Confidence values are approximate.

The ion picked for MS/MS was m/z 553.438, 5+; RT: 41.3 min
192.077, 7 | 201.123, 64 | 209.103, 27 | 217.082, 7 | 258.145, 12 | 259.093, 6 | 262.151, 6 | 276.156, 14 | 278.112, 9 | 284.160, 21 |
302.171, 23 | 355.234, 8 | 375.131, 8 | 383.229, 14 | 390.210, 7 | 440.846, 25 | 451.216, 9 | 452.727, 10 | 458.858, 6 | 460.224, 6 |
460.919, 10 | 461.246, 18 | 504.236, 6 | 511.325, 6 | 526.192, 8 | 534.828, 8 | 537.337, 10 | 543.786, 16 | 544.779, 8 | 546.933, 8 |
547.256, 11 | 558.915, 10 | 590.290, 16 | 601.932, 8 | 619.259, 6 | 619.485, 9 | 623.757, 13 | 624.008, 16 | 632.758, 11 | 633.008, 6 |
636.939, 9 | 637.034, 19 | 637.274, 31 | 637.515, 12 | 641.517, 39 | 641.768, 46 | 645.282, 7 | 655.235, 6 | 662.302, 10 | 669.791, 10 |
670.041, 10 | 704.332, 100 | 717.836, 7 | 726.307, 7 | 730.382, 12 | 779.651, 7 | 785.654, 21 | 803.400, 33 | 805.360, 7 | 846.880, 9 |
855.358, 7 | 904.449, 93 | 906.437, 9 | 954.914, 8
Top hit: SLAHSDDESEEEKEEEEKQEEEK 90%
PTMs: none
Molecular formula: C110H171N29O54
Monoisotopic mass: 2762.1526 Da
Matched intensity: 19%
Bond coverage: 9 of 22
Observed mass: 2762.154 Da
Order taken from the database: S1-L2, A3-H4, S5-D7, S9-E10, K13-E16, E17-K18, Q19-E21, E22-K23
Labelled peaks: b2+ at 201.123, y19+++ at 785.654, y2+ at 276.156, y2-H2O+ at 258.145, y5+ at 662.302, y15+++ at 636.939, y13++ at 846.880, y7-H2O++ at 451.216, y15++ at 954.914, y11++ at 717.836, b7+ at 726.307, y5-NH3+ at 645.282, b8+ at 855.358, y7++ at 460.224

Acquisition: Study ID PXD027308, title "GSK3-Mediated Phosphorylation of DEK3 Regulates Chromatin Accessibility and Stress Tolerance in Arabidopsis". The sample was obtained from Arabidopsis thaliana. The study asks how GSK3 (ASKβ/AtSK31)-mediated phosphorylation of the chromatin protein DEK3 at T313 changes nuclear DEK3 protein complexes in Arabidopsis. GFP immunoprecipitations from cross-linked nuclear extracts of seedlings expressing wild-type DEK3-GFP, phospho-null T313A or phospho-mimic T313D DEK3-GFP were compared with untagged Col-0 controls, in three batches. Experimental condition: material: seedling nuclei; time: 10 days old; genotype: DEK3 T313D-GFP (phospho-mimic); treatment: GFP immunoprecipitation; extract: anti-GFP pull-down of cross-linked nuclear extract. The digesting enzyme was trypsin. Precursors were fragmented using HCD; instrument: Q Exactive.